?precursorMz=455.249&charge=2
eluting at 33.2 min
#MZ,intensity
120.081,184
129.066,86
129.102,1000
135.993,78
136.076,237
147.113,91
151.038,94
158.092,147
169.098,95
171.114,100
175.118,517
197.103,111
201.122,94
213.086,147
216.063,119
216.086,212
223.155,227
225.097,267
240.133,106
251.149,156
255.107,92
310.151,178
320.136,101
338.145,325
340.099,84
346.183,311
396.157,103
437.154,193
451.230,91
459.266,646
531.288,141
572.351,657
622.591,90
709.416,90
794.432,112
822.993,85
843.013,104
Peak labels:
ion	m/z
y1	175.118
y3	346.183
y4	459.266
y5	572.351
y6	709.416
b3	338.145
b4	451.230
y1-NH3	158.092
b3-H2O	320.136
a3	310.151
int IG	171.114
int SH-CO	197.103
int HI-CO	223.155
int SH	225.097
int HI	251.149
Proposed peptides:
1. (ac)-ASHIIGNR, probability 99%
Theoretical neutral mass: 908.4828 Da
Intensity explained: 53%
Bonds covered: 5 of 7

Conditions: Recorded for this sample: material: conidial surface peptides (trypsin shaving); medium: potato dextrose agar. Protein cleavage by trypsin. The mass spectrometer was Q Exactive HF.